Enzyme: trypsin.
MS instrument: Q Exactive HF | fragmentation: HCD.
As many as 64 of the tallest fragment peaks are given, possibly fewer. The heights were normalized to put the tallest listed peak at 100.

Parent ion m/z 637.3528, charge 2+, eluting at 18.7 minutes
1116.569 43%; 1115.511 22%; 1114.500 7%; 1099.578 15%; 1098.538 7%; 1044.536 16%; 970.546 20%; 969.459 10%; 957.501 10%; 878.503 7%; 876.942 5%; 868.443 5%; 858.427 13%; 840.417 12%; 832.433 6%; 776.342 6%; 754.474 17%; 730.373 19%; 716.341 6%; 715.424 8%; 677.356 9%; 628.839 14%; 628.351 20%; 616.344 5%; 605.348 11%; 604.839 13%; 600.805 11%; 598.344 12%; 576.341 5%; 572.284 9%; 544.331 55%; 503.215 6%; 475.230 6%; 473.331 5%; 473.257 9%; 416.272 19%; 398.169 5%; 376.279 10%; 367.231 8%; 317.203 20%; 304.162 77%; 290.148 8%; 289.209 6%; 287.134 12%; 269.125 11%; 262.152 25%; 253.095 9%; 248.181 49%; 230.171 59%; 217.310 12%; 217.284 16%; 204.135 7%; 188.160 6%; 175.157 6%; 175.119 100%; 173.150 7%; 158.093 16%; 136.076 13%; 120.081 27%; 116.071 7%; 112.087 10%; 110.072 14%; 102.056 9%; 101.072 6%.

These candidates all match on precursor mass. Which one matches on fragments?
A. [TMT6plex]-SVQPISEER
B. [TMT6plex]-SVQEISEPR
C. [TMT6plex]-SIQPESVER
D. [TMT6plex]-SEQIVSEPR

Option: A; peptide: [TMT6plex]-SVQPISEER.

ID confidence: almost certain
Marked peaks: 101.072 imm(Q), 102.056 imm(E), 112.087 imm(R-NH3), 158.093 y1-NH3, 175.119 y1, 230.171 intact tag, 287.134 y2-NH3, 289.209 a1, 304.162 y2, 317.203 b1, 416.272 b2, 503.215 y4-NH3, 544.331 b3, 628.351 prec-H2O++, 628.839 prec-NH3++, 730.373 y6, 754.474 b5, 840.417 y7-H2O, 858.427 y7, 957.501 y8, 970.546 b7, 1099.578 b8